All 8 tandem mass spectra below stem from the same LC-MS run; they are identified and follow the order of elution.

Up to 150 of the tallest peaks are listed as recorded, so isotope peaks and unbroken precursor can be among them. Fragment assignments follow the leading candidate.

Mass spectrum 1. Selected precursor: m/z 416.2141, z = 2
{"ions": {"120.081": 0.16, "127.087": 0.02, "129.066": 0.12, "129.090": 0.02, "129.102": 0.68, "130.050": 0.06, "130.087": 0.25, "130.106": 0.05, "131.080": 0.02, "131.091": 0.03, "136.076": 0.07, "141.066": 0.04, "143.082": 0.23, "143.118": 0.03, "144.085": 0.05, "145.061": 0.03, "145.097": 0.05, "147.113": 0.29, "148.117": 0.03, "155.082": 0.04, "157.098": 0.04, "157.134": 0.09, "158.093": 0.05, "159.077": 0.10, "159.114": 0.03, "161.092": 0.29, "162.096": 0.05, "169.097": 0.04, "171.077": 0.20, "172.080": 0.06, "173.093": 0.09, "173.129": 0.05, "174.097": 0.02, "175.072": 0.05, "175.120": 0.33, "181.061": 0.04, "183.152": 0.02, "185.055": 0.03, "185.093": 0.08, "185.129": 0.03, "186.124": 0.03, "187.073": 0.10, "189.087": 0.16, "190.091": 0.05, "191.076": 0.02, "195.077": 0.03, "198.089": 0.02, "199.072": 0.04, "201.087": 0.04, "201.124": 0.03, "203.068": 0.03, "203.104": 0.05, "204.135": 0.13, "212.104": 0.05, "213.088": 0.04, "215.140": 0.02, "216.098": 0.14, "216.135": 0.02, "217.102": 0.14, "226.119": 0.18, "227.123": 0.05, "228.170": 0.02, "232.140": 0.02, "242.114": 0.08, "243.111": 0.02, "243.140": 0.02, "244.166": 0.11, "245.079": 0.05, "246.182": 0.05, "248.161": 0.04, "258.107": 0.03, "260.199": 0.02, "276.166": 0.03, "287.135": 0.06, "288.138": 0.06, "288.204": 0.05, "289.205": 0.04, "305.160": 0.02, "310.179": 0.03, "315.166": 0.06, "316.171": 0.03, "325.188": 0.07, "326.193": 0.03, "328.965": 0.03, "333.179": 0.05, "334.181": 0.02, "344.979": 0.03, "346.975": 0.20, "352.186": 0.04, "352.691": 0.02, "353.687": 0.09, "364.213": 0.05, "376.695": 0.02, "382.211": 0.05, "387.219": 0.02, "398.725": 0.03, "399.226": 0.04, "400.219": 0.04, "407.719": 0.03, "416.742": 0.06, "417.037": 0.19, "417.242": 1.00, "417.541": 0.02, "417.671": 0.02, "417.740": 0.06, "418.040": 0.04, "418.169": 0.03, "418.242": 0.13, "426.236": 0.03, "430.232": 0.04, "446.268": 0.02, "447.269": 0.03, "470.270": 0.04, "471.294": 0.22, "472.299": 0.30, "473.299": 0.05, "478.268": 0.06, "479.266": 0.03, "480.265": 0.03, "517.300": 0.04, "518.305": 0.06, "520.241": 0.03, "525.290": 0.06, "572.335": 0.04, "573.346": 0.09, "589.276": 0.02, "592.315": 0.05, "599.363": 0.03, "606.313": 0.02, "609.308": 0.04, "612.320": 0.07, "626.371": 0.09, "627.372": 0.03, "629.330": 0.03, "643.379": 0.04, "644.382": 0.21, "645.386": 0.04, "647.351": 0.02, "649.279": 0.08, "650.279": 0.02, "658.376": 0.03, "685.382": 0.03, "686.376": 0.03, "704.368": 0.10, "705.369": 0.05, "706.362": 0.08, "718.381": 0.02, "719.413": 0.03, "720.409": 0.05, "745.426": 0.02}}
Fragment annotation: 129.066 [b2], 129.102 [y1-H2O], 130.087 [y1-NH3], 130.106 [y1-H2O iso1], 131.091 [y1-NH3 iso1], 147.113 [y1], 148.117 [y1 iso1], 158.093 [a3], 186.124 [y2-H2O], 204.135 [y2], 315.166 [y3-H2O], 316.171 [y3-H2O iso1], 333.179 [y3], 334.181 [y3 iso1], 352.186 [y7^2+], 352.691 [y7^2+ iso1], 517.300 [y5]
Proposed sequence: GAGEAIEGK
Est. probability: 0.90
Close rivals: nothing close
PTMs: none
Elemental formula: C34H58N10O14
Precursor neutral mass: 830.414 Da

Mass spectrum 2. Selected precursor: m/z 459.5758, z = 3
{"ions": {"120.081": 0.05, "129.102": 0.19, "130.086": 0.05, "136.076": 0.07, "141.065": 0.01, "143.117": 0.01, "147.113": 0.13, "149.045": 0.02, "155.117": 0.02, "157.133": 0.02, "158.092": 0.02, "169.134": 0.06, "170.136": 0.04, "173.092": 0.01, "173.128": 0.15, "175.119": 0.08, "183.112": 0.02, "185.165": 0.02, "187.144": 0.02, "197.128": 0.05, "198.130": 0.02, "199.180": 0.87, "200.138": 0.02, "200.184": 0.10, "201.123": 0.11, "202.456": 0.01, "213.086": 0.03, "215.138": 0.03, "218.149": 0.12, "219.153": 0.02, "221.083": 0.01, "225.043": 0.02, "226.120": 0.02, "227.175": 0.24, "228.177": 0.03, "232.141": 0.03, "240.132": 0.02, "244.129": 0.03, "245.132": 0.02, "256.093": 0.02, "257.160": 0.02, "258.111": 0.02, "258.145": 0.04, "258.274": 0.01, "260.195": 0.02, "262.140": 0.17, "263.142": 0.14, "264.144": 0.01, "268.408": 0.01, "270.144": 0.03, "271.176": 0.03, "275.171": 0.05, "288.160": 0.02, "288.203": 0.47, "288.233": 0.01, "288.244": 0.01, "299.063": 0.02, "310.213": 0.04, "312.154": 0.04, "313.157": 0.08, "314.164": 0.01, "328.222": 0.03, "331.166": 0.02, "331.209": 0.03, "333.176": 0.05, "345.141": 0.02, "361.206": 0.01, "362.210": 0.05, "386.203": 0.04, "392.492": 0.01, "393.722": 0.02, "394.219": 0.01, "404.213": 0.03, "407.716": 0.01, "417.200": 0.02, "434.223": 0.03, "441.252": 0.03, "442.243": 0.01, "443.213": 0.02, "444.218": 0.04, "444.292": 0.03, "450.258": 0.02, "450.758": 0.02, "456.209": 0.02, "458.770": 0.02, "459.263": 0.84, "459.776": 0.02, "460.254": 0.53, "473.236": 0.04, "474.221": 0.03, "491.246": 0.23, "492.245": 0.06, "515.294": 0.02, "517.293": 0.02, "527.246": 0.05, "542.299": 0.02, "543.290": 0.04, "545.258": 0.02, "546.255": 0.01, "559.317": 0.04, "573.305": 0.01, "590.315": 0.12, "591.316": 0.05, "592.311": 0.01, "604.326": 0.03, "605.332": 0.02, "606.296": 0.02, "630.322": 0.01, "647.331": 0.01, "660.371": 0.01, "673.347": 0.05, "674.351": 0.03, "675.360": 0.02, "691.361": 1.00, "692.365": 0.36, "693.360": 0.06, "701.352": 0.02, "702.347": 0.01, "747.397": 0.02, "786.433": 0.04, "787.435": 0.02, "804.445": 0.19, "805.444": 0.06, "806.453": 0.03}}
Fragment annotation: 158.092 [y1-NH3], 175.119 [y1], 232.141 [y2], 331.209 [y3], 444.218 [b4], 444.292 [y4], 515.294 [a5], 542.299 [y5-NH3], 543.290 [b5], 559.317 [y5], 573.305 [b11^2+], 630.322 [b6], 660.371 [y6], 747.397 [y7]
Proposed sequence: RTEGVSSTDIVGR
Est. probability: 0.90
Close rivals: nothing close
PTMs: none
Elemental formula: C55H97N19O22
Precursor neutral mass: 1375.706 Da
Further peaks fit a co-eluting peptide: IITVGTDAK (2+), giving 147.113 [y1], 218.149 [y2], 227.175 [b2], 328.222 [b3], 333.176 [y3], 434.223 [y4], 491.246 [y5], 590.315 [y6], 691.361 [y7], 804.445 [y8]

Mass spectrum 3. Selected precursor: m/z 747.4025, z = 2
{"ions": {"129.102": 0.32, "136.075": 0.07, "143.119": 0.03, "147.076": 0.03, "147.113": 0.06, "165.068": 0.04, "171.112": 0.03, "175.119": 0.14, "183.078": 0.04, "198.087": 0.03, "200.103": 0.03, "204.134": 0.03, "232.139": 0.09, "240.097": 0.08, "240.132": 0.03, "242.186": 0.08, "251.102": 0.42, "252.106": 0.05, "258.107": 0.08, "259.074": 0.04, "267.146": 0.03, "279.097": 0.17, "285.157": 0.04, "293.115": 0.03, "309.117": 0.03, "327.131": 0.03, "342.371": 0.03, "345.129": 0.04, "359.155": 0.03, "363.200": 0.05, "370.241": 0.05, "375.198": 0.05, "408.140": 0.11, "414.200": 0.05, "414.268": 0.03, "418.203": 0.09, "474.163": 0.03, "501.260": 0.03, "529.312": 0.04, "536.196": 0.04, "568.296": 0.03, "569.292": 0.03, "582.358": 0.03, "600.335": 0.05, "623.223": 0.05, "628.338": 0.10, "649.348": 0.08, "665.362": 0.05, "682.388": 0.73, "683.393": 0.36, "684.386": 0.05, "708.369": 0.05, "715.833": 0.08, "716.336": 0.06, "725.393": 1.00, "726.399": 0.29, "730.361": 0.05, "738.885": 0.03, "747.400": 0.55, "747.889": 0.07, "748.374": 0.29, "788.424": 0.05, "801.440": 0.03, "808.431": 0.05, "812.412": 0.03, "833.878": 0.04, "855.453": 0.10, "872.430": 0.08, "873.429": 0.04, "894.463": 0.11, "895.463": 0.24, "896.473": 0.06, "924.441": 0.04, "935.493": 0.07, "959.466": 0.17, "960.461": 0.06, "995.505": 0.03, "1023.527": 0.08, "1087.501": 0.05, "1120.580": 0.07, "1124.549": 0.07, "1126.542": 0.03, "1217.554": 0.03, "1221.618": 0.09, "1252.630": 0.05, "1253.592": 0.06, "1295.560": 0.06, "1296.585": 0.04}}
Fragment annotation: 175.119 [y1], 242.186 [b2], 359.155 [internal QET], 370.241 [b3], 568.296 [b10^2+], 600.335 [b5], 665.362 [y6-NH3], 682.388 [y6], 683.393 [y6 iso1], 738.885 [parent-NH3^2+], 747.400 [parent^2+], 812.412 [b7], 894.463 [y8], 995.505 [y9], 1124.549 [y10], 1252.630 [y11]
Proposed sequence: LKQETPDPPEALR
Est. probability: 0.98
Close rivals: nothing close
PTMs: none
Elemental formula: C65H108N18O22
Precursor neutral mass: 1492.790 Da

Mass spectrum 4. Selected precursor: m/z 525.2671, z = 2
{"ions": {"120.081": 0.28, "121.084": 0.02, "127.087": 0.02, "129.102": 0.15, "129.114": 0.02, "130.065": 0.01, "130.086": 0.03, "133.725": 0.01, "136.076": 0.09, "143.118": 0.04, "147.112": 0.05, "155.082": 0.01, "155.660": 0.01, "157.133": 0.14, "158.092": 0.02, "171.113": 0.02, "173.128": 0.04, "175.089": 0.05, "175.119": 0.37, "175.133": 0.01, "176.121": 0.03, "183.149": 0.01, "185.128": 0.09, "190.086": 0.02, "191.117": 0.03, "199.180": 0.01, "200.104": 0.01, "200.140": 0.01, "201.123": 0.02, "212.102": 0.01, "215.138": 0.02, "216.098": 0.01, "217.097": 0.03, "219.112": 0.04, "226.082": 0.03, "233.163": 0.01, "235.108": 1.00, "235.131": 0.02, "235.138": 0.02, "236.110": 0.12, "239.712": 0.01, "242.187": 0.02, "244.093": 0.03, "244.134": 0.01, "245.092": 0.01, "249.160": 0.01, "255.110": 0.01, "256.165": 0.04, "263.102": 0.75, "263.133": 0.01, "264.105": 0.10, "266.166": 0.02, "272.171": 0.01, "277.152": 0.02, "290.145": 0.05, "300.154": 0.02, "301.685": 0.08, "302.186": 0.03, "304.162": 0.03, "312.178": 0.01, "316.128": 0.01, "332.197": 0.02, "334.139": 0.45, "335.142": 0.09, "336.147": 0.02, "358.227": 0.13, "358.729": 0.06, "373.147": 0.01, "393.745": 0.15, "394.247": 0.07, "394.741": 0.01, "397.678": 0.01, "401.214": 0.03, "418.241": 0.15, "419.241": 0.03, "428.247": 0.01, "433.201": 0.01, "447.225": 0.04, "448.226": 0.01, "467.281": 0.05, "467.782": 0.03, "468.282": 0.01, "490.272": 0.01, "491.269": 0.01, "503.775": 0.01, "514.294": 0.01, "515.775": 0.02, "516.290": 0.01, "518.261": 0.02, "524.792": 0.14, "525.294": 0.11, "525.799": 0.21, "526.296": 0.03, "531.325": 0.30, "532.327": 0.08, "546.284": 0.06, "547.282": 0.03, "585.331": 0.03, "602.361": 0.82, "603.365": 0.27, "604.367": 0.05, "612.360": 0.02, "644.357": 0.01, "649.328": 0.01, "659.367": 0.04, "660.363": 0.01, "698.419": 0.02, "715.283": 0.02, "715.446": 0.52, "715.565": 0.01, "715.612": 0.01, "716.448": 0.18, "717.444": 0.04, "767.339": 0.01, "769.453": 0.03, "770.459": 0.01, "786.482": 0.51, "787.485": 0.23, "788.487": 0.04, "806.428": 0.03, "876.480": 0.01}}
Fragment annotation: 120.081 [Imm-F], 121.084 [Imm-F iso1], 129.114 [Imm-R], 158.092 [y1-NH3], 175.119 [y1], 176.121 [y1 iso1], 216.098 [a2], 226.082 [b2-H2O], 244.093 [b2], 304.162 [y2], 373.147 [b3-H2O], 433.201 [y3], 546.284 [y4], 547.282 [y4 iso1], 659.367 [y5], 806.428 [y6]
Proposed sequence: ENFILEER
Est. probability: 0.85
Close rivals: MWEAIKDR picked at isotope +1, 0.05
PTMs: none
Elemental formula: C46H72N12O16
Precursor neutral mass: 1048.520 Da

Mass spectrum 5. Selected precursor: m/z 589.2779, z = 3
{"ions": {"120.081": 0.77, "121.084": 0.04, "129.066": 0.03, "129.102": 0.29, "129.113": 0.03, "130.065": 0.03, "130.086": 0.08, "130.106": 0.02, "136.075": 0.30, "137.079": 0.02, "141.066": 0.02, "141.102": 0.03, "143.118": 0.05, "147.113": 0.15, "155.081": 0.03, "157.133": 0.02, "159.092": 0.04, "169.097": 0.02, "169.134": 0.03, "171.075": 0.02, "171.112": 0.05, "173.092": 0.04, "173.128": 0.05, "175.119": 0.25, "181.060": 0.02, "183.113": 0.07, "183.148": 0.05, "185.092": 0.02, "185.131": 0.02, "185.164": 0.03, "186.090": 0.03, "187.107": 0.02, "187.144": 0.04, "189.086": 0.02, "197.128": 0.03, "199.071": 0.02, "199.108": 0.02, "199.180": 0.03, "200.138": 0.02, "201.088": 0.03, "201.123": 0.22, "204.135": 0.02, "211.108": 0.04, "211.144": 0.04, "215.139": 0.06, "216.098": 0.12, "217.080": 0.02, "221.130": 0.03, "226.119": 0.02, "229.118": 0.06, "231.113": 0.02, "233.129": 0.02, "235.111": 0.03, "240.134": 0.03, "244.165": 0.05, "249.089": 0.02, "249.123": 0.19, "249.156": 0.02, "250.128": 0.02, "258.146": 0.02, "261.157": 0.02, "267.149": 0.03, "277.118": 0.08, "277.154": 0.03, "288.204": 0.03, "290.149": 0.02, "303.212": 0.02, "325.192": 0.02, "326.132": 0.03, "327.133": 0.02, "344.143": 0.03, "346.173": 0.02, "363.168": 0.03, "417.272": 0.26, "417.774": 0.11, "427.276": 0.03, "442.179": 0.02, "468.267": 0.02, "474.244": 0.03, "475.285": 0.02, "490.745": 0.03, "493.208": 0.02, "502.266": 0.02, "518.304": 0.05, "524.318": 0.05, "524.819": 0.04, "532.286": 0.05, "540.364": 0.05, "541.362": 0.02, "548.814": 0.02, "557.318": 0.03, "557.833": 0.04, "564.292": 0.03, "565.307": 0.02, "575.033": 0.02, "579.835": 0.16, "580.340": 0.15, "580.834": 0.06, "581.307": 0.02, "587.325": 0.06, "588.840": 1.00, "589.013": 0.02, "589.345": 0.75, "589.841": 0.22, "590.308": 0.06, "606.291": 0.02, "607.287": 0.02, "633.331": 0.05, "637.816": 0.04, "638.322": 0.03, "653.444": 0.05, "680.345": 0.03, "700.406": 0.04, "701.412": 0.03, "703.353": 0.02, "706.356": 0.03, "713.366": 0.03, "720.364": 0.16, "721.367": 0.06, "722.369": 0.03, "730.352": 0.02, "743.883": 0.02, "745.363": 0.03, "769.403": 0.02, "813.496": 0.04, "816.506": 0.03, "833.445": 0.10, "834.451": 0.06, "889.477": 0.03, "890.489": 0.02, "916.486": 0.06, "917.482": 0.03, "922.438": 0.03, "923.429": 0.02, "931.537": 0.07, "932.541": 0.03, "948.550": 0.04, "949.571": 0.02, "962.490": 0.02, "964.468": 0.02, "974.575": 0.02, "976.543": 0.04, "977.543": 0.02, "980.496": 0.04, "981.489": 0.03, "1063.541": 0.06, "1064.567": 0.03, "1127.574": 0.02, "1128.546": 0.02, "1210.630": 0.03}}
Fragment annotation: 120.081 [Imm-F], 121.084 [Imm-F iso1], 129.113 [Imm-R], 175.119 [y1], 249.123 [a2], 250.128 [a2 iso1], 277.118 [b2], 303.212 [y2], 363.168 [internal SQF], 442.179 [internal FFM[Oxidation]], 490.745 [y8^2+], 518.304 [y4], 633.331 [y5], 637.816 [y10^2+], 638.322 [y10^2+ iso1], 720.364 [y6], 721.367 [y6 iso1], 722.369 [y6 iso2], 745.363 [y12^2+], 833.445 [y7], 834.451 [y7 iso1], 916.486 [y8-CH4SO], 917.482 [y8-CH4SO iso1], 1210.630 [y10-CH4SO]
Proposed sequence: FESQFFM[Oxidation]ISDTNKR
Est. probability: 0.99
Close rivals: nothing close
PTMs: oxidation on M7
Elemental formula: C78H116N20O25S
Precursor neutral mass: 1764.812 Da

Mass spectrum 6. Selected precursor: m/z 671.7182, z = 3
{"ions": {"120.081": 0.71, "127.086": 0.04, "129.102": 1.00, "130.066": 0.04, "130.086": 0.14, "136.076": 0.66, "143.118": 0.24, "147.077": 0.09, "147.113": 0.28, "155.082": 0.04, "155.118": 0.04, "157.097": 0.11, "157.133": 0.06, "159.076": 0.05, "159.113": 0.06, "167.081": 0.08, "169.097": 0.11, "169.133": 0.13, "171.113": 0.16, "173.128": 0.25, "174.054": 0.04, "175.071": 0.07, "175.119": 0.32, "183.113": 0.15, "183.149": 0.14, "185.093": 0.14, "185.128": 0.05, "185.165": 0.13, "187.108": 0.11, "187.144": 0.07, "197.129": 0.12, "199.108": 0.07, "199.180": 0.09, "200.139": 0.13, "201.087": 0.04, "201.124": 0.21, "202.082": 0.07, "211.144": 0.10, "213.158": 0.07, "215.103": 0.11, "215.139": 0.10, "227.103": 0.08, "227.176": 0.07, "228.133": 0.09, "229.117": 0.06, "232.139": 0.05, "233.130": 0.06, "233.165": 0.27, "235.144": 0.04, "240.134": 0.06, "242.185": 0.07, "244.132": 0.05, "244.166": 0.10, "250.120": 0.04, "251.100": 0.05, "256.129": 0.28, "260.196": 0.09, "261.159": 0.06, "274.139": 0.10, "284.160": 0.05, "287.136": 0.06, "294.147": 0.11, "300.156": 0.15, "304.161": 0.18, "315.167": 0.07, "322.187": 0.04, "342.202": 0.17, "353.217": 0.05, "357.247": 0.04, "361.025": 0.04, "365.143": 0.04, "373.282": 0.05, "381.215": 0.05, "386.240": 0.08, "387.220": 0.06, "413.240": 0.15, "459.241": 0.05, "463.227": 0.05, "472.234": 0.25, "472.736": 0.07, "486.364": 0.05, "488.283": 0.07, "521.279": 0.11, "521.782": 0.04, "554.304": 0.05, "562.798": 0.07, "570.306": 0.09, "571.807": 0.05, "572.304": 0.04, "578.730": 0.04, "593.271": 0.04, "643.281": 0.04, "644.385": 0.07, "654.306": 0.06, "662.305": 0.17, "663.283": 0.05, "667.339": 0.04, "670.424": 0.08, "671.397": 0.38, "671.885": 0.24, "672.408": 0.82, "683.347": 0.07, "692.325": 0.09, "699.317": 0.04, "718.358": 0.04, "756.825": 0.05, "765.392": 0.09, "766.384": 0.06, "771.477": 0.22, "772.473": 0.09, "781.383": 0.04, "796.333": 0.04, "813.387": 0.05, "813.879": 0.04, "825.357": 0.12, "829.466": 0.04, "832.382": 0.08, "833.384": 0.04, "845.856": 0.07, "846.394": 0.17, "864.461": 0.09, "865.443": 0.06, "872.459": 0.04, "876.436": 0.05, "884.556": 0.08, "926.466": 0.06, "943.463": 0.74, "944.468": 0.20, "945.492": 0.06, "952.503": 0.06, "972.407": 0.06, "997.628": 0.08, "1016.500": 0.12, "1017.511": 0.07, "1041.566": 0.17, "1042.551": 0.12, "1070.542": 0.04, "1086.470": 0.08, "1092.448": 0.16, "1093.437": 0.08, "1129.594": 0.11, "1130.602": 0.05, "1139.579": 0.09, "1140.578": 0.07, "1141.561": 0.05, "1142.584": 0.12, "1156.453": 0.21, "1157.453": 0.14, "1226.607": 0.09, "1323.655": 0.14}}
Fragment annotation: 129.102 [y1-H2O], 130.086 [y1-NH3], 143.118 [a2], 147.113 [y1], 171.113 [b2], 242.185 [y2-H2O], 260.196 [y2], 300.156 [b3], 357.247 [y3], 386.240 [y7^2+], 771.477 [y7], 832.382 [b8], 833.384 [b8 iso1], 884.556 [y8], 952.503 [b10-CH4SO], 997.628 [y9], 1016.500 [b10], 1017.511 [b10 iso1], 1129.594 [b11], 1130.602 [b11 iso1]
Proposed sequence: GLEAAM[Oxidation]KDIALITGQKPIK
Est. probability: 0.90
Close rivals: nothing close
PTMs: oxidation on M6
Elemental formula: C89H157N23O27S
Precursor neutral mass: 2012.133 Da
Further peaks fit a co-eluting peptide: VDYSNLPSPVPYEELHR (3+), giving 175.119 [y1], 215.103 [b2], 554.304 [y4], 683.347 [y5], 692.325 [b6], 943.463 [y7], 1139.579 [y9]

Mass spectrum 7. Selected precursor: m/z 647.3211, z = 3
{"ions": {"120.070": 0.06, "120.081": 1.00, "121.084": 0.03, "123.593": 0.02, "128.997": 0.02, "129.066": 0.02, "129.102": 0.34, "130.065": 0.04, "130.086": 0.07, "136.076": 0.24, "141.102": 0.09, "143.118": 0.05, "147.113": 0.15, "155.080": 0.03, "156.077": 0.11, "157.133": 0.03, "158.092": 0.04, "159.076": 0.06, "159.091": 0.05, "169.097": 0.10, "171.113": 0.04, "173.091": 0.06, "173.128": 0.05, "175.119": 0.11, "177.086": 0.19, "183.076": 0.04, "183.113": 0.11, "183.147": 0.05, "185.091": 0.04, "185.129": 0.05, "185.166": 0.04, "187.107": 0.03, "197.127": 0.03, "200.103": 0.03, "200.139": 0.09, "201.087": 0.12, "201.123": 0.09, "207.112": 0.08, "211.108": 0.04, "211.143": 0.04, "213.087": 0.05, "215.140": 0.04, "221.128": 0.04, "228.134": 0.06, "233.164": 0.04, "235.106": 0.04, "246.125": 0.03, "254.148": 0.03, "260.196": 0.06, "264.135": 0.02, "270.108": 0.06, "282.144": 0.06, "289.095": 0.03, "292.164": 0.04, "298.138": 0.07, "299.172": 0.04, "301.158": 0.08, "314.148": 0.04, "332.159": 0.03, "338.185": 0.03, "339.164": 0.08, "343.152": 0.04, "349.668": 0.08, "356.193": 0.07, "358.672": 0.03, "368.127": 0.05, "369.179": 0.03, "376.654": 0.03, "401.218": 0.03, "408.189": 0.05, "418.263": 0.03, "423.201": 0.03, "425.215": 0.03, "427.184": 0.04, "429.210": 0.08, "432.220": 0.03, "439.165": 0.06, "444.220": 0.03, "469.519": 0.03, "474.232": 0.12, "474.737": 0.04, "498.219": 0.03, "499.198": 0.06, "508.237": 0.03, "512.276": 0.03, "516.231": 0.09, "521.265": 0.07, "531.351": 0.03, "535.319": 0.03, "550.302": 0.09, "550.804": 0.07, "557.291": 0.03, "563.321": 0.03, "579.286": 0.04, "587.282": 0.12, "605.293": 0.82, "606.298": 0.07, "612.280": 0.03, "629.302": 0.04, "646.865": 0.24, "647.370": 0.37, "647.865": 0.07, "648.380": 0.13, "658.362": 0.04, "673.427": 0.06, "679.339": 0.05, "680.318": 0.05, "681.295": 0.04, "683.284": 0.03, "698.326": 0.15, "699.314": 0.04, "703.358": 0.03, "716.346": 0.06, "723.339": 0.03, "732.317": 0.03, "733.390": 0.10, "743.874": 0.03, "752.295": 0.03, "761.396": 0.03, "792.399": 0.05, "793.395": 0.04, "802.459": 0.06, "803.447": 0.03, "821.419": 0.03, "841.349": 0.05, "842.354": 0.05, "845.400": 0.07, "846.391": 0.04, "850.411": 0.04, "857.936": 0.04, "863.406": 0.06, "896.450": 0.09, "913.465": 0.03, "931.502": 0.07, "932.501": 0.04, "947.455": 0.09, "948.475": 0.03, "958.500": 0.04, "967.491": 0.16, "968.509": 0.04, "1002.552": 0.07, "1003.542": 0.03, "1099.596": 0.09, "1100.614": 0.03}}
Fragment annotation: 120.081 [Imm-F], 121.084 [Imm-F iso1], 129.102 [y1-H2O], 130.086 [y1-NH3], 136.076 [Imm-Y], 147.113 [y1], 201.123 [y4-NH3^2+], 260.196 [y2], 298.138 [internal PAE], 332.159 [internal YAP], 368.127 [b3], 369.179 [internal APAE], 418.263 [y4], 427.184 [internal PAEE], 439.165 [b4], 498.219 [internal PAEEA], 531.351 [y5], 550.302 [y11^2+], 550.804 [y11^2+ iso1], 673.427 [y7], 683.284 [b6], 752.295 [b7-H2O], 802.459 [y8], 841.349 [b8], 931.502 [y9], 932.501 [y9 iso1], 1002.552 [y10], 1099.596 [y11]
Proposed sequence: M[Oxidation]GYAPFSAPAEEAAISALK
Est. probability: 0.99
Close rivals: nothing close
PTMs: oxidation on M1
Elemental formula: C87H134N20O28S
Precursor neutral mass: 1938.941 Da

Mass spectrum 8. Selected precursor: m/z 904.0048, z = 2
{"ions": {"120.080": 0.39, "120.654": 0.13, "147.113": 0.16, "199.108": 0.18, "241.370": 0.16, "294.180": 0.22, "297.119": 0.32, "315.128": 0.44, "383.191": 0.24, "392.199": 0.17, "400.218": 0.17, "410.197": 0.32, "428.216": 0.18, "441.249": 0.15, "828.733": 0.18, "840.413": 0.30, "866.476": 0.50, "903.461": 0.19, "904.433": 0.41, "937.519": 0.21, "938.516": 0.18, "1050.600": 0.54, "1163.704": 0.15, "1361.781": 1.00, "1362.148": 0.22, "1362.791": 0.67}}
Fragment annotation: 120.080 [Imm-F], 147.113 [y1], 199.108 [internal PT], 315.128 [b4-H2O], 392.199 [internal PFF], 428.216 [b5-H2O], 866.476 [y8], 937.519 [y9], 938.516 [y9 iso1], 1050.600 [y10], 1361.781 [y13], 1362.791 [y13 iso1]
Proposed sequence: GSSTLPTIIAPFFVAASK
Est. probability: 0.90
Close rivals: nothing close
PTMs: none
Elemental formula: C85H135N19O24
Precursor neutral mass: 1805.995 Da

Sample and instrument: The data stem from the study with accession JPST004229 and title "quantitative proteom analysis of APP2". Organism of origin: Arabidopsis thaliana. The study examines how Rubisco large subunit (RbcL) in Arabidopsis is processed at its N-terminus by chloroplast aminopeptidases (MetAP1C, AMPP2) and the acetyltransferase GNAT7. It asks how disrupting this pathway affects Rubisco assembly, stimulation and stability. This dataset is a quantitative proteome analysis related to AMPP2. Protease for the digest: trypsin. Acquisition details: instrument Orbitrap Exploris 480, fragmentation HCD.